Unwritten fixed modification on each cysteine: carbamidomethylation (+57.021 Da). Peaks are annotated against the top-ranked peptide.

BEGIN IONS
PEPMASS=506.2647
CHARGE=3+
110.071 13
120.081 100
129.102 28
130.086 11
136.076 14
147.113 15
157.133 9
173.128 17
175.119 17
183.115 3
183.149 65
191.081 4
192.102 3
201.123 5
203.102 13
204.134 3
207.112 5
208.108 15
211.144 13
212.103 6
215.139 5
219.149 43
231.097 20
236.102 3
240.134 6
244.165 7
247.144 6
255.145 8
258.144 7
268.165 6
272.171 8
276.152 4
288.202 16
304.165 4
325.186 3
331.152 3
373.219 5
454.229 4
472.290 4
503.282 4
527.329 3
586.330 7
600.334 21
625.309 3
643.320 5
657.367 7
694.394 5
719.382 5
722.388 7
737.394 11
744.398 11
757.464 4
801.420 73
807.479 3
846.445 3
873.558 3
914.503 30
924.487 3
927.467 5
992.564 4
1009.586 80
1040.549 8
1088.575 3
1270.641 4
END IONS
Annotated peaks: y1 at 147.11 | y2 at 276.15 | y4 at 503.28 | y5 at 600.33 | y6 at 737.39 | y7 at 927.47 | y8 at 1040.55 | y10 at 1270.64 | b2 at 247.14 | y1-H2O at 129.10 | y1-NH3 at 130.09 | y2-H2O at 258.14 | y6-H2O at 719.38 | a2 at 219.15 | int. PNI at 325.19 | int. PNIE at 454.23 | H immonium at 110.07 | F immonium at 120.08
Plausible peptides:
1. FVTEIW[Trp->Kynurenin]HPNIEK (90%)
Elemental formula: C71H105N17O20
Precursor error: +0.1 ppm
Matched intensity: 35%
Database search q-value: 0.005
Precursor neutral mass: 1515.772 Da

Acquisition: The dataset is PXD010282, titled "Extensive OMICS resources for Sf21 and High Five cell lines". The study covers Spodoptera frugiperda and Trichoplusia ni. Sample conditions: strain: Sf21; material: cells; extract: tryptic peptides, high pH reversed-phase prefractionated; method: MaxQuant Andromeda peak list, HCD FTMS. For digestion, trypsin was used. Where isotope peaks gave a fragment's charge, it was converted to its singly charged m/z.